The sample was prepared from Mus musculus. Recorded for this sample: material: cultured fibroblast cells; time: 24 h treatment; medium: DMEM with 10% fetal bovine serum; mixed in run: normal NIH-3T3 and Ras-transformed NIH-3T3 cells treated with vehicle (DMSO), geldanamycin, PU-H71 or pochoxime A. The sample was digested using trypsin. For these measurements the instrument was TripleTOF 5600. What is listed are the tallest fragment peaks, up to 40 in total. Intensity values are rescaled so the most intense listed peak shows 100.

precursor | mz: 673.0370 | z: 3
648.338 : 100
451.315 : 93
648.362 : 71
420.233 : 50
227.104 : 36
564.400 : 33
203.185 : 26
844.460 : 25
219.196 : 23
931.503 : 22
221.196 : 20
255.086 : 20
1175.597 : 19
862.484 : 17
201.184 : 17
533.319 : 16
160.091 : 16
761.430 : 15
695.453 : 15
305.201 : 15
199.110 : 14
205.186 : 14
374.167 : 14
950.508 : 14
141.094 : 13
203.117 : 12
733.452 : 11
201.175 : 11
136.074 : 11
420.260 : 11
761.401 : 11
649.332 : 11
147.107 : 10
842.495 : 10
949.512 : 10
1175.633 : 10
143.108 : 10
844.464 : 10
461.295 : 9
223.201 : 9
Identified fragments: 451.315: y1, 564.400: y2, 695.453: y3, 842.495: y4, 420.233: b1, 533.319: b2, 648.362: b3, 761.430: b4, 862.484: b5, 949.512: b6, 1175.597: b8, 844.464: b5-H2O, 931.503: b6-H2O, 374.167: int. PEF
Best hit: [+304.2054]-DIDITSPEFMIK[+304.2054] (prob. 99%)
Mass error: -8.5 ppm | Share of listed intensity explained: 45% | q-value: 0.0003 | Organism: Mus musculus | Precursor neutral mass: 2016.089 Da | Order not shown by the fragments: P7-E8